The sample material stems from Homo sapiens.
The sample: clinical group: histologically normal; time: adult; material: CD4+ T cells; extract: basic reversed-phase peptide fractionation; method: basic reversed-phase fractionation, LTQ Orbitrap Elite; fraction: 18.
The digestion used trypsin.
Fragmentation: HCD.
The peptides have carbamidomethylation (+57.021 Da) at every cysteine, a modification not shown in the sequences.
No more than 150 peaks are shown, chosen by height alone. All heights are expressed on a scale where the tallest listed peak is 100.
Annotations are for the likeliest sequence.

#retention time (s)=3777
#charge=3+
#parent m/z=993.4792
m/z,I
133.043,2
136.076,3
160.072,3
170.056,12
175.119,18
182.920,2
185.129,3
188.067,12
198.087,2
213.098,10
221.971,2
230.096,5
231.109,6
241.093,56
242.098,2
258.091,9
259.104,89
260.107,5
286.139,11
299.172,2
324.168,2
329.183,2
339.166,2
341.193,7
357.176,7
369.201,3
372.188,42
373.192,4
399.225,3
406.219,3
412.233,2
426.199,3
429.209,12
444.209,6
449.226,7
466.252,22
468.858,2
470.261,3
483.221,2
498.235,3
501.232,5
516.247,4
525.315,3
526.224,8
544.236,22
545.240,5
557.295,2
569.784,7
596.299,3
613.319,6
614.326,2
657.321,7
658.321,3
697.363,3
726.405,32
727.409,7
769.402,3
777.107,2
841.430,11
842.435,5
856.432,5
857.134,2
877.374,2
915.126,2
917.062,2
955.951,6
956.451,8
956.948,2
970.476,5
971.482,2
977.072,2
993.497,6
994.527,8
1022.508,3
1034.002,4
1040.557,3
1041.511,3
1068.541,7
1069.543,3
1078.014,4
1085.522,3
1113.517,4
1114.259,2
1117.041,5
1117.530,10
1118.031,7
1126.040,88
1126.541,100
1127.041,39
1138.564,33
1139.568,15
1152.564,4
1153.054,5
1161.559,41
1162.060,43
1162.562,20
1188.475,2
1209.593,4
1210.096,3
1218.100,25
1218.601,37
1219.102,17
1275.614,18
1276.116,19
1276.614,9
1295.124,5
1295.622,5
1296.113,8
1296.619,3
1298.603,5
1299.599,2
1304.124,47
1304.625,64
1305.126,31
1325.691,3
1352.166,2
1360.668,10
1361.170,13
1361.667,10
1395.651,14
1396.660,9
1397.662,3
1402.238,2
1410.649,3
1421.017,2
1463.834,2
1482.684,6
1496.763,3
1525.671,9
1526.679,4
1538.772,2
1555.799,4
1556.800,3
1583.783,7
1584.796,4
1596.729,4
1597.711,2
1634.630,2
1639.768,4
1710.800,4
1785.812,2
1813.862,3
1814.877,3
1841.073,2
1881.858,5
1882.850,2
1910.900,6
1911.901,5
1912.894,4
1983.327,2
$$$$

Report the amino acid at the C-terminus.
R, arginine.

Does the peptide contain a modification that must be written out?
Yes. Present: carbamylation on the N-terminus.

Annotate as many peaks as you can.
175.119 (y(1)); 369.201 (y(3)); 466.252 (y(4)); 613.319 (y(5)); 726.405 (y(6)); 841.430 (y(7)); 970.476 (y(8)); 1041.511 (y(9)); 1138.564 (y(10)); 569.784 (y(10)^2); 1298.603 (y(11)); 1395.651 (y(12)); 1482.684 (y(13)); 1910.900 (y(17)); 955.951 (y(17)^2); 1034.002 (y(18)^2); 1126.040 (y(20)^2); 1161.559 (y(21)^2); 1218.100 (y(22)^2); 1275.614 (y(23)^2); 1304.124 (y(24)^2); 1360.668 (y(25)^2); 188.067 (b(2)); 259.104 (b(3)); 372.188 (b(4)); 429.209 (b(5)); 544.236 (b(6)); 657.321 (b(7)); 1068.541 (b(11)); 1496.763 (b(15)); 1583.783 (b(16)); 449.226 (y(4)-NH3); 596.299 (y(5)-NH3); 1117.041 (y(20)-H2O^2); 1117.530 (y(20)-NH3^2); 1152.564 (y(21)-H2O^2); 1209.593 (y(22)-NH3^2); 1295.124 (y(24)-H2O^2); 1352.166 (y(25)-NH3^2); 170.056 (b(2)-H2O); 241.093 (b(3)-H2O); 526.224 (b(6)-H2O); 160.072 (a(2)); 231.109 (a(3)); 185.129 (internal AL); 230.096 (internal PC-CO); 258.091 (internal PC); 286.139 (internal LGD); 329.183 (internal SALG); 341.193 (internal PSR); 357.176 (internal ALGD); 399.225 (internal LGDL); 412.233 (internal APSR); 516.247 (internal PPSFS); 133.043 (imm C(cam)); 242.098 (b(3)-H2O isotope); 260.107 (b(3) isotope); 373.192 (b(4) isotope); 545.240 (b(6) isotope); 614.326 (y(5) isotope); 658.321 (b(7) isotope); 727.409 (y(6) isotope); 842.435 (y(7) isotope); 956.451 (y(17)^2 isotope); 956.948 (y(17)^2 2nd isotope); 971.482 (y(8) isotope); 1069.543 (b(11) isotope); 1118.031 (y(20)-NH3^2 isotope); 1126.541 (y(20)^2 isotope); 1127.041 (y(20)^2 2nd isotope); 1139.568 (y(10) isotope); 1162.060 (y(21)^2 isotope); 1162.562 (y(21)^2 2nd isotope); 1210.096 (y(22)-NH3^2 isotope); 1218.601 (y(22)^2 isotope); 1219.102 (y(22)^2 2nd isotope); 1276.116 (y(23)^2 isotope); 1276.614 (y(23)^2 2nd isotope); 1295.622 (y(24)-H2O^2 isotope); 1296.113 (y(24)-H2O^2 2nd isotope); 1296.619 (y(24)-H2O^2 3rd isotope); 1299.599 (y(11) isotope); 1304.625 (y(24)^2 isotope); 1305.126 (y(24)^2 2nd isotope); 1361.170 (y(25)^2 isotope); 1361.667 (y(25)^2 2nd isotope); 1396.660 (y(12) isotope); 1397.662 (y(12) 2nd isotope); 1584.796 (b(16) isotope); 1911.901 (y(17) isotope); 1912.894 (y(17) 2nd isotope)

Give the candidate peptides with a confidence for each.
[Carbamyl]-GSALGDLAPSRPPSFSPCPAEDLFPGHR
Match confidence: secure, 99%

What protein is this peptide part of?
Leucine-rich repeat and calponin homology domain-containing protein 4 (LRCH4, O75427), residues 266 to 293.